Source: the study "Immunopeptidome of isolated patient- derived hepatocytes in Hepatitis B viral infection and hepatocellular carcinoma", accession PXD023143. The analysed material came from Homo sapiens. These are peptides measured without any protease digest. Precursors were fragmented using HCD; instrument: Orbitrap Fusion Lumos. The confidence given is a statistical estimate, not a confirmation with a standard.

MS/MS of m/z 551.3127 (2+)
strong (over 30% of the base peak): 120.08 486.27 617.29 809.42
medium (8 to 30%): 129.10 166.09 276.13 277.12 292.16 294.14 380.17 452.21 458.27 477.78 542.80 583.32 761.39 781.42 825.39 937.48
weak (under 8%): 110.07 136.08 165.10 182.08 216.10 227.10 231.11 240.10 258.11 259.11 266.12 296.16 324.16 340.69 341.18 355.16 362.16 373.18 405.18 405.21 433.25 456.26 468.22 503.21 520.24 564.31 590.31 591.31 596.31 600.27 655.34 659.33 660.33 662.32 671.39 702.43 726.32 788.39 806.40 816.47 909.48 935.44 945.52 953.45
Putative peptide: RENPVLRAF [very likely, 90%]
Mods: none; Elemental formula: C49H80N16O13; Error: +1.6 ppm; Backbone bonds with an ion: 6 of 8; Protein's organism: Homo sapiens
Peak labels: 120.08: F immonium | 166.09: y1 | 433.25: b7++ | 542.80: prec-NH3++ | 596.31: b5 | 702.43: y6 | 816.47: y7 | 945.52: y8
Likely also present: RESLPPEQF, 2+, precursor 551.78. Ions: 294.14: y2 | 373.18: b3 | 486.27: b4 | 520.24: y4 | 583.32: b5 | 617.29: y5 | 809.42: b7 | 937.48: b8